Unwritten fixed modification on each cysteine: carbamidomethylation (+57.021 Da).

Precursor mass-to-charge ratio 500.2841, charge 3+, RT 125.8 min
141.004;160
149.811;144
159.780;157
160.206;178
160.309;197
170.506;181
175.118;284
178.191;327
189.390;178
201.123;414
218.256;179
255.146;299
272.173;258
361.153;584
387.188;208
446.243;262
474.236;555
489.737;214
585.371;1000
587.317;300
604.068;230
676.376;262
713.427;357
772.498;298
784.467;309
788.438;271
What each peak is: [(175.118, "y1 +R"), (272.173, "y2 +P"), (585.371, "y5 +SLL"), (713.427, "y6 +Q"), (784.467, "y7 +A"), (361.153, "b3 +CSL"), (474.236, "b4 +L"), (587.317, "b5 +L"), (255.146, "y2-NH3"), (446.243, "a4"), (201.123, "internal SL")]
Best candidate: CSLLLQAQSLLPR, almost certain
Theoretical neutral mass: 1497.8337 Da
Precursor mass error: -2.2 ppm
Intensity explained: 59%
Bond coverage: 8 of 12
Observed mass: 1497.830 Da
Residues the ladder does not order: C1-L3, S9-L11

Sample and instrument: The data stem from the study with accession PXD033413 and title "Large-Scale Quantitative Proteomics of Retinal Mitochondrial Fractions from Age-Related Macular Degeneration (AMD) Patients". The sample derives from Homo sapiens. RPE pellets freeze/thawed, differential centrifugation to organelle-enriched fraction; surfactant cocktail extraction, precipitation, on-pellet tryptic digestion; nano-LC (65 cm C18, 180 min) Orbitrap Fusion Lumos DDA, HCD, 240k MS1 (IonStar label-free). Experimental condition: material: retinal pigment epithelium, organelle-enriched fraction; clinical group: early AMD (Minnesota Grading System stage 2). Digest: trypsin. Measurements were performed with Orbitrap Fusion Lumos as the instrument.